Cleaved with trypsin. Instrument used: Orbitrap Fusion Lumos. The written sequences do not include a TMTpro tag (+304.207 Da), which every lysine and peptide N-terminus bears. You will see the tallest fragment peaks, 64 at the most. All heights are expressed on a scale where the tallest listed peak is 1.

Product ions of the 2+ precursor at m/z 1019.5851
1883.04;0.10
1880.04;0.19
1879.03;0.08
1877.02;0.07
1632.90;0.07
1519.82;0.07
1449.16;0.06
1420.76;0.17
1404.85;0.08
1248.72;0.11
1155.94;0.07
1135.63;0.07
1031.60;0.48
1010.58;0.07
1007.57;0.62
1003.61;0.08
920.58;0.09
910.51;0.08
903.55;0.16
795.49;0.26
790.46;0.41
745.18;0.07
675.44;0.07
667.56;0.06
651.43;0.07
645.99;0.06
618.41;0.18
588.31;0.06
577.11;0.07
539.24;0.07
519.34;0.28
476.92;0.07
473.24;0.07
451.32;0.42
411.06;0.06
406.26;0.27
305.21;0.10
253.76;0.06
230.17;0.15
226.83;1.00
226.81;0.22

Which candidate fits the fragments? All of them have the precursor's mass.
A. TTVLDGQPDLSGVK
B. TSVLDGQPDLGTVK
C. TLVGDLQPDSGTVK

It's C: TLVGDLQPDSGTVK. Matched b and y fragment ions: 3 for A, 4 for B and 17 for C.

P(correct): 99%
Peak assignments: 451.32 = y_1 | 651.43 = y_3 | 795.49 = y_5 | 910.51 = y_6 | 1007.57 = y_7 | 1135.63 = y_8 | 1248.72 = y_9 | 1420.76 = y_11 | 1519.82 = y_12 | 1632.90 = y_13 | 406.26 = b_1 | 519.34 = b_2 | 618.41 = b_3 | 675.44 = b_4 | 790.46 = b_5 | 903.55 = b_6 | 1031.60 = b_7 | 1003.61 = a_7 | 1010.58 = precursor-18^2 | 305.21 = whole tag